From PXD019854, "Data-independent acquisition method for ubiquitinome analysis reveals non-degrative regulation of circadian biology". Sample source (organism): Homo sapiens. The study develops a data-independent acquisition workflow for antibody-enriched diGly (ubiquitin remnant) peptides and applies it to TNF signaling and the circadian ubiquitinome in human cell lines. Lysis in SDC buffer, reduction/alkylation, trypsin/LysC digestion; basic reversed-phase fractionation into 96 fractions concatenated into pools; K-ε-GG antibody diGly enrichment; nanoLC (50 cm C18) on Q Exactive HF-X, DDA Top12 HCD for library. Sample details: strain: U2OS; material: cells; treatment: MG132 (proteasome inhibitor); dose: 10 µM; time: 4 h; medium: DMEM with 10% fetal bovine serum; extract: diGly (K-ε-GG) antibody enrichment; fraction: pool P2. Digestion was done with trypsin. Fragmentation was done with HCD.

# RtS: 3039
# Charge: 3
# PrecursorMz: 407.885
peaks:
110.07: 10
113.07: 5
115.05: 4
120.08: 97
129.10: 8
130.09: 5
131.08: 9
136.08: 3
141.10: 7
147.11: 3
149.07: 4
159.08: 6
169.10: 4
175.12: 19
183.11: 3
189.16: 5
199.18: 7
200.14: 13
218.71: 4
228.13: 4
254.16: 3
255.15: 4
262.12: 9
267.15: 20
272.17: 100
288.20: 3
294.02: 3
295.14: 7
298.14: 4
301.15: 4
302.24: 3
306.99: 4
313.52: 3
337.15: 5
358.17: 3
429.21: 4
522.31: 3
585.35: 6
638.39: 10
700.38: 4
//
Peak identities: 175.12 (y1 +R) | 272.17 (y2 +P) | 700.38 (y5 +AK(gg)D) | 295.14 (b2 +FF) | 254.16 (y2-18) | 255.15 (y2-17) | 267.15 (a2) | 200.14 (internal NI-28) | 228.13 (internal NI) | 262.12 (internal FN) | 358.17 (internal K(gg)D) | 429.21 (internal AK(gg)D) | 120.08 (imm F)
Call: FFNIAK(gg)DPR (0.95)
PTMs: a diglycine remnant of ubiquitin on K6; Molecular formula: C56H84N16O15; Calculated monoisotopic mass: 1220.6302 Da; Explained intensity: 68%; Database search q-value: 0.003; From protein: Neurofascin (NFASC, O94856); Species: Homo sapiens